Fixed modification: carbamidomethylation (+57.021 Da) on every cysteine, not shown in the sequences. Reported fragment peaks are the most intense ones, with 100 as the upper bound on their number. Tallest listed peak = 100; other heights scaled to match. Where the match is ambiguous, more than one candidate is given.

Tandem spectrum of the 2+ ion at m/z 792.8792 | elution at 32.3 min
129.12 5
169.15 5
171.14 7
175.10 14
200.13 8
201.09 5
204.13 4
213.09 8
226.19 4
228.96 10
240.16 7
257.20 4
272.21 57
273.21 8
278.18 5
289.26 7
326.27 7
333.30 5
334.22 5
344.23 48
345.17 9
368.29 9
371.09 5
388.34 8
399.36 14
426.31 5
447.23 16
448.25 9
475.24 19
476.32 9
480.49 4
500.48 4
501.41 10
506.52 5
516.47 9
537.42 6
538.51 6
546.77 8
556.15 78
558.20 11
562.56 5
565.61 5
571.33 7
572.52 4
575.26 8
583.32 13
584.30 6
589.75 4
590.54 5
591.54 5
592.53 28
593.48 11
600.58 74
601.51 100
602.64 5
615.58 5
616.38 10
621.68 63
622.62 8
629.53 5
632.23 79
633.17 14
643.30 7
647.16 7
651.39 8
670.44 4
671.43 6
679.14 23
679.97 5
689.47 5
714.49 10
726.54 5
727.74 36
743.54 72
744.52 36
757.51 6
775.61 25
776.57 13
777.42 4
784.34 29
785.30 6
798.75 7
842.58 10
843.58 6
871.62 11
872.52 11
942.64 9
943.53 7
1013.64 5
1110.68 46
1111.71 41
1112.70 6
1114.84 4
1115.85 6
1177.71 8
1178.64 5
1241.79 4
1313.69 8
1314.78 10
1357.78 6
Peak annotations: 175.10 y1, 272.21 y2, 575.26 y5, 743.54 y7, 871.62 y8, 942.64 y9, 1013.64 y10, 1110.68 y11, 556.15 y11²⁺, 1241.79 y12, 621.68 y12²⁺, 679.14 y13²⁺, 727.74 y14²⁺, 344.23 b3, 475.24 b4, 643.30 b6, 714.49 b7, 842.58 b8, 1313.69 b13, 326.27 b3-H2O, 447.23 a4, 744.52 y7 iso1, 843.58 b8 iso1, 1111.71 y11 iso1
Likeliest peptide: MPDMPAAKPASSEPR (confident, 99%)
Formula: C66H109N19O22S2
Cleavages seen: 11 of 14
Organism: Methylorubrum extorquens
Observed mass: 1583.744 Da
Order not fixed by the main ion series: P9-A10, S11-E13

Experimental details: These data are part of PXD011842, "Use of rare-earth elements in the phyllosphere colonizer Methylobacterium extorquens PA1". Sample origin: Methylorubrum extorquens PA1. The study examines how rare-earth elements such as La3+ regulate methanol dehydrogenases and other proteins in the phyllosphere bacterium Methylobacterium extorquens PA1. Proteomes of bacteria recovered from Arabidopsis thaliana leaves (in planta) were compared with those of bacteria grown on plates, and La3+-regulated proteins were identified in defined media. Digestion: trypsin. Spectra were recorded on Orbitrap Fusion using HCD fragmentation. Expect fragment mass errors of up to 0.5 m/z.